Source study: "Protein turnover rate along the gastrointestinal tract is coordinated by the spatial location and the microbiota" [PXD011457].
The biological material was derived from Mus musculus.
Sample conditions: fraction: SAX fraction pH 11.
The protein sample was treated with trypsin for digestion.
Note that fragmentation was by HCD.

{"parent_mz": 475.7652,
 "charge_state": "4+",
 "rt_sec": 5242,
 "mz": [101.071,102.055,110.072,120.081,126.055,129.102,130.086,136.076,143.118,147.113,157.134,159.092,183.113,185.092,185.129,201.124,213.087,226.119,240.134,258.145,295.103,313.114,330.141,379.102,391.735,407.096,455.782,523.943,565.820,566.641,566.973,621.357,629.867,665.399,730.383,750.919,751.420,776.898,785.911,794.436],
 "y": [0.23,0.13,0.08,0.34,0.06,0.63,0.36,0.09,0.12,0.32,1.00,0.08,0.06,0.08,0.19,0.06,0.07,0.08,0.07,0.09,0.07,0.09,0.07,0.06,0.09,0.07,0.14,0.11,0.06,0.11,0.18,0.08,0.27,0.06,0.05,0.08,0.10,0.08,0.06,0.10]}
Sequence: AIQSNQPERALRFLEK [0.90]
Molecular formula: C83H138N26O25; Monoisotopic mass: 1899.0326 Da; Error: -0.5 ppm; Bonds covered: 5 of 15; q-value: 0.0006; Protein match: DnaJ homolog subfamily B member 12 (Dnajb12, Q9QYI4); Protein's organism: Mus musculus; Neutral mass: 1899.032 Da; Residues the ladder does not order: A1-I2, N5-Q6, P7-E15
What each peak is:
m/z 147.113: y1
m/z 629.867: y10 2+
m/z 750.919: y12 2+
m/z 794.436: y13 2+
m/z 185.129: b2
m/z 129.102: y1-H2O
m/z 130.086: y1-NH3
m/z 258.145: y2-H2O
m/z 621.357: y10-NH3 2+
m/z 157.134: a2
m/z 226.119: int QP
m/z 330.141: int QSN
m/z 101.071: imm. Q
m/z 102.055: imm. E
m/z 120.081: imm. F
m/z 751.420: y12 2+ isotope